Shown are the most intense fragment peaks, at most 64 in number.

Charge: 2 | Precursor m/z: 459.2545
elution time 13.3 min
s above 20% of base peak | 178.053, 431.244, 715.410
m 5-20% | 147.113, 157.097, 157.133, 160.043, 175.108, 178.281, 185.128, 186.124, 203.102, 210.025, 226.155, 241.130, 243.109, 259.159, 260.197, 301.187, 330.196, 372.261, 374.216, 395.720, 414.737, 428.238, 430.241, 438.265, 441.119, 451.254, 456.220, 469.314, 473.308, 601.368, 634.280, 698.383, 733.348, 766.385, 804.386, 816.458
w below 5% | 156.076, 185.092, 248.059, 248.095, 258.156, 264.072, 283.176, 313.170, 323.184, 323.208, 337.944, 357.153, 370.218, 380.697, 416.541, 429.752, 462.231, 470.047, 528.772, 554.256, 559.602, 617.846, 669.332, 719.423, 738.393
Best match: TTNQNVIK (confidence 0.99)
Chemical formula: C38H68N12O14
Theoretical neutral mass: 916.4978 Da
Precursor error: -3.6 ppm
Bonds covered: 6 of 7
Organism: Homo sapiens
Fragment matches:
147.11,y1
175.11,a2
185.09,b2-H2O
203.10,b2
260.20,y2
301.19,y5 2+
357.15,internal NQN
456.22,internal NQNV
473.31,y4
601.37,y5
698.38,y6-NH3
715.41,y6
816.46,y7

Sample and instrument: The study covers Homo sapiens and Mus musculus. Sample details: genotype: JMJD5 catalytically dead mutant. Proteins were proteolysed with trypsin. Instrument and fragmentation method: Orbitrap Fusion Lumos, HCD.